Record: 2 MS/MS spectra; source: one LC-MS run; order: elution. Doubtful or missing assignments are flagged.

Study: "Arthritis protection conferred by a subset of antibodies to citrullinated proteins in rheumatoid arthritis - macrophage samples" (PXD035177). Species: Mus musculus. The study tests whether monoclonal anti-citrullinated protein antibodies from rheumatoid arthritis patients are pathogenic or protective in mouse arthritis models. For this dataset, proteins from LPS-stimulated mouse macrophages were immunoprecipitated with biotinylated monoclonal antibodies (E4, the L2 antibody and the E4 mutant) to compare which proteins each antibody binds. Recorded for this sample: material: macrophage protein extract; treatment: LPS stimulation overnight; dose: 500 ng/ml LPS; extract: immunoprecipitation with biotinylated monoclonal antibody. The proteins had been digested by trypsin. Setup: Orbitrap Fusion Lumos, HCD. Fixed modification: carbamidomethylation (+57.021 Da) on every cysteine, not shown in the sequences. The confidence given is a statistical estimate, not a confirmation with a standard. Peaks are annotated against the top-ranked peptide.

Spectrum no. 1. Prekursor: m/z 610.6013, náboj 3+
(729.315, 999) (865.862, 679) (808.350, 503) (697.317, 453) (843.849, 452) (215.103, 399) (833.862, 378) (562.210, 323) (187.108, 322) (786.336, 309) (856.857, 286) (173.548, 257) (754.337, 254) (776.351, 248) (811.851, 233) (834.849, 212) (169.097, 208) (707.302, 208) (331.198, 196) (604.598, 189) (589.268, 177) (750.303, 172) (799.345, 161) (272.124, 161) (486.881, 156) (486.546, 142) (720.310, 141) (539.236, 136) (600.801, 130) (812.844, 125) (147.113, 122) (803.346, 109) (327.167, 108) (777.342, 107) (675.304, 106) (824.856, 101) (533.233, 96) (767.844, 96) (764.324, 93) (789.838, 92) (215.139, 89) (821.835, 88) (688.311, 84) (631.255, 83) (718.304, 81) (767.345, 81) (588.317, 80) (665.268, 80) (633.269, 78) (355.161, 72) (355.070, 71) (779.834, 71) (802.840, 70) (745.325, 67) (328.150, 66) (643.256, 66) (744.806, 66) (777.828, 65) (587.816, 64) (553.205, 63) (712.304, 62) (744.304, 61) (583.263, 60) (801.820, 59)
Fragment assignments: y1 at 147.11 | y3 at 331.20 | y11²⁺ at 631.26 | y13²⁺ at 729.32 | y14²⁺ at 779.83 | y15²⁺ at 808.35 | y15³⁺ at 539.24 | y16²⁺ at 865.86 | b2 at 215.10 | b3 at 272.12 | y13-CH4SO²⁺ at 697.32 | y13-H2O²⁺ at 720.31 | y15-CH4SO²⁺ at 776.35 | y15-H2O²⁺ at 799.35 | y16-CH4SO²⁺ at 833.86 | y16-H2O²⁺ at 856.86 | b4-H2O at 355.16 | a2 at 187.11 | parent-CH4SO³⁺ at 589.27 | parent-H2O³⁺ at 604.60 | int(TQP) at 327.17
Plausible peptides:
* VDGTPVTQGM[Oxidation]ETTQPSK + a calcium ion in place of two protons (+37.947 Da) (site open) [uncertain]

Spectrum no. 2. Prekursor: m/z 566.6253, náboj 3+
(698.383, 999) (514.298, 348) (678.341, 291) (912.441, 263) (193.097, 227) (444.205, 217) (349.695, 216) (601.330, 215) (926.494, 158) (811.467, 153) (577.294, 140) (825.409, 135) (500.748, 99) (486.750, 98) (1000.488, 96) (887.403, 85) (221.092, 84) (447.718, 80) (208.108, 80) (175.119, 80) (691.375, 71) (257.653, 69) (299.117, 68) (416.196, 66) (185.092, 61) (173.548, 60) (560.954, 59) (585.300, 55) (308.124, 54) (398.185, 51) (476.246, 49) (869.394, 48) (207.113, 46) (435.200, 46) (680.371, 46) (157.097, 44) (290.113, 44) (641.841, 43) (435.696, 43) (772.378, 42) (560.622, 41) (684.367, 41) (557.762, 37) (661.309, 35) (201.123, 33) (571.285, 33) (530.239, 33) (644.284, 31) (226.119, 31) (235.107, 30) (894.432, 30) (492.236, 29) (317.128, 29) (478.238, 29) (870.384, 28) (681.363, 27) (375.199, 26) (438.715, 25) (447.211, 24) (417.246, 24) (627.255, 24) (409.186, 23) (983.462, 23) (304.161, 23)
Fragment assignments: y1 at 175.12 | y2 at 304.16 | y3 at 417.25 | y4 at 514.30 | y4²⁺ at 257.65 | y5 at 601.33 | y6 at 698.38 | y6²⁺ at 349.70 | y7 at 811.47 | y8 at 926.49 | y11²⁺ at 641.84 | y12²⁺ at 691.38 | b2 at 317.13 | b3 at 416.20 | b4 at 530.24 | b5 at 644.28 | b6 at 772.38 | b7 at 887.40 | b7²⁺ at 444.21 | b8 at 1000.49 | b8²⁺ at 500.75 | y6-H2O at 680.37 | y6-NH3 at 681.36 | b2-H2O at 299.12 | b3-H2O at 398.19 | b5-NH3 at 627.26 | b7-H2O at 869.39 | b7-NH3 at 870.38 | b7-H2O²⁺ at 435.20 | b7-NH3²⁺ at 435.70 | b8-NH3 at 983.46 | b8-NH3²⁺ at 492.24 | parent-H2O³⁺ at 560.62 | parent-NH3³⁺ at 560.95 | int(PS-CO) at 157.10 | int(PS) at 185.09
Plausible peptides:
* [Formyl]-CKVNNKDLPSPIER [probable]
* CK[Formyl]VNNKDLPSPIER [outside chance]
PTMs: formylation on the N-terminus | Molecular formula: C71H120N22O24S | Intensity explained: 64% | Order not shown by the fragments: C1-K2